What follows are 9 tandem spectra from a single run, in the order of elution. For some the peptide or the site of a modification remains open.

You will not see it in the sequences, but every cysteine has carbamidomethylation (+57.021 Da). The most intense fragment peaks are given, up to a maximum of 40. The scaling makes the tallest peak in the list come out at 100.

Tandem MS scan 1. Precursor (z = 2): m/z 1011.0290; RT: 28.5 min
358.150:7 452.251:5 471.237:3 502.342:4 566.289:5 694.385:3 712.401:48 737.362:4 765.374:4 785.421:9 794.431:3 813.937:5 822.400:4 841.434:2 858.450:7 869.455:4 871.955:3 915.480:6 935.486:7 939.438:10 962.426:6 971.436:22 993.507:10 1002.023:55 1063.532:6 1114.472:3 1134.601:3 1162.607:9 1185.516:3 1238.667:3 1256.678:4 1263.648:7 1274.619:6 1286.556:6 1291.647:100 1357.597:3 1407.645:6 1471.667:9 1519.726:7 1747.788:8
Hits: unidentified

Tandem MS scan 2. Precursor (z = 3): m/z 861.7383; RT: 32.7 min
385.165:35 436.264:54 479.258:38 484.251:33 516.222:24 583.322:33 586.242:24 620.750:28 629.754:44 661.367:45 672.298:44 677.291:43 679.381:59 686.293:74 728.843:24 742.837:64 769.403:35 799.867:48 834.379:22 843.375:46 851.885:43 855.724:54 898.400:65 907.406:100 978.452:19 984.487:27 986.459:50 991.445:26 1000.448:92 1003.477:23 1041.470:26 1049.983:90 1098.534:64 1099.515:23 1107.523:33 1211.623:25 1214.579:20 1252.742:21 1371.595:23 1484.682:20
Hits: unidentified

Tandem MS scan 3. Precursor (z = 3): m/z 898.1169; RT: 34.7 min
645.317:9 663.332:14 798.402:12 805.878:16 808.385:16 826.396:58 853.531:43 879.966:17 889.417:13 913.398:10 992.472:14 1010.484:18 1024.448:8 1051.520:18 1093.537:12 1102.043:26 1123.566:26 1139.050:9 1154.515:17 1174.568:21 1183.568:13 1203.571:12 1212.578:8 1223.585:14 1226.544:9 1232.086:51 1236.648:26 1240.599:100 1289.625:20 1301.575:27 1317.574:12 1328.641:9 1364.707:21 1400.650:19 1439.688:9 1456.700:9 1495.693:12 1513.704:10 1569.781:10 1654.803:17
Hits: no reliable match

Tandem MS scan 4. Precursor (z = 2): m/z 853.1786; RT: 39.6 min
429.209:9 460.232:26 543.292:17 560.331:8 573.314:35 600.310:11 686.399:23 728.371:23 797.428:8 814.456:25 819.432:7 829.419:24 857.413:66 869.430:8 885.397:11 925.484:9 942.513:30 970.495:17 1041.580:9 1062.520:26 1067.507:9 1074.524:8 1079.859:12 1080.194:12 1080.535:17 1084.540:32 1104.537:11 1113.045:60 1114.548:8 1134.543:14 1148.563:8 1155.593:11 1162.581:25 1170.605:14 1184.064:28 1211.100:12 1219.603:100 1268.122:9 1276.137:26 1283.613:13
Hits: no reliable match

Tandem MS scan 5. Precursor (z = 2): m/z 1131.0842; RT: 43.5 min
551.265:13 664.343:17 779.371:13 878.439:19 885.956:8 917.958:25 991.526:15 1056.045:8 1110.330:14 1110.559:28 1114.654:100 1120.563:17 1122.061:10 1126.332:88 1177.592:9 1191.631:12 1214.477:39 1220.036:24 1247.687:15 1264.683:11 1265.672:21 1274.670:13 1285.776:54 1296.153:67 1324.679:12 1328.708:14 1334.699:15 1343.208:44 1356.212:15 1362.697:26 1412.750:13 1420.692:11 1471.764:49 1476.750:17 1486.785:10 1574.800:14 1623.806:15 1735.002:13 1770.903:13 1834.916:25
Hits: not identified

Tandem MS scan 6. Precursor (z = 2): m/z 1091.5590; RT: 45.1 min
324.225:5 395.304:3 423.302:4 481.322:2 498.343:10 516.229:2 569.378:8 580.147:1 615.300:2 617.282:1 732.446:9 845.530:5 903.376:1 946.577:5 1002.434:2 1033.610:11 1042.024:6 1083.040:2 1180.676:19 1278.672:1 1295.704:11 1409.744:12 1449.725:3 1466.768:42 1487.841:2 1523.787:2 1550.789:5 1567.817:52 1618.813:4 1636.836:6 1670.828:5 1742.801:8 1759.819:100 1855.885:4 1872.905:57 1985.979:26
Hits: unassigned

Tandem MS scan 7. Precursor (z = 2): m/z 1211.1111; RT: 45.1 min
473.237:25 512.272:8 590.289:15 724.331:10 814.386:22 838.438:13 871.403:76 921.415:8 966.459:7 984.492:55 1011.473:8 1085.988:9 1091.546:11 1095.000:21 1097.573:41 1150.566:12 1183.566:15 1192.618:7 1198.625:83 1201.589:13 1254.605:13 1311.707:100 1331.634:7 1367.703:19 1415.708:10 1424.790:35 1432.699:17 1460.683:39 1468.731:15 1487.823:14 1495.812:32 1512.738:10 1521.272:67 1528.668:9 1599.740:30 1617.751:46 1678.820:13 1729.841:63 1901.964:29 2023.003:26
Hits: unknown

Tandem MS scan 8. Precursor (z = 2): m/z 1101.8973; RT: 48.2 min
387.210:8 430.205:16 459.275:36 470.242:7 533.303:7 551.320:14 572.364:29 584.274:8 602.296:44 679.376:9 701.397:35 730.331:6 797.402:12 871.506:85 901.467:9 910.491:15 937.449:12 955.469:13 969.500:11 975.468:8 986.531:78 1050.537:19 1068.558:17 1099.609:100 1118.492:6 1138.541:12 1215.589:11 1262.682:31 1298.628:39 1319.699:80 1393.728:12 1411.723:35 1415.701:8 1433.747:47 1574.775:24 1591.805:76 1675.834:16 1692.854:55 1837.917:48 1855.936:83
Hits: no reliable match

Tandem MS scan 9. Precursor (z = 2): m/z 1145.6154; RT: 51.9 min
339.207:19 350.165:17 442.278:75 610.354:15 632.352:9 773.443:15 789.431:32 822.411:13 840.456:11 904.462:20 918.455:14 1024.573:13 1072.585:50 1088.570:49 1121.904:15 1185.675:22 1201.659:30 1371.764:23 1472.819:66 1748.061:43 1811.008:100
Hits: unidentified
Some peaks fit a peptide that may have been co-isolated: SVYEPLQTGLIAIDSM(ox)IPIGR, 2+, precursor 1145.12. Ions: 442.278 (y4), 789.431 (y7), 918.455 (b8), 1088.570 (b10), 1201.659 (y11), 1371.764 (y13), 1472.819 (y14), 1811.008 (y17)

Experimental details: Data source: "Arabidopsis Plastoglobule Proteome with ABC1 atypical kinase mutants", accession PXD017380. Sample species: Arabidopsis thaliana. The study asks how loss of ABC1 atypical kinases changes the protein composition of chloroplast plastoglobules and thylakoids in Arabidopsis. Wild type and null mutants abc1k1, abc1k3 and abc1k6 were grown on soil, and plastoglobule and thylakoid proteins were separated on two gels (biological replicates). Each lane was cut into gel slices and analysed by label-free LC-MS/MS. Sample conditions: strain: Col-0; time: 2.5 weeks growth; medium: soil, 16 hour photoperiod. Proteins were subjected to digestion with trypsin. Measurements were performed with Q Exactive as the instrument.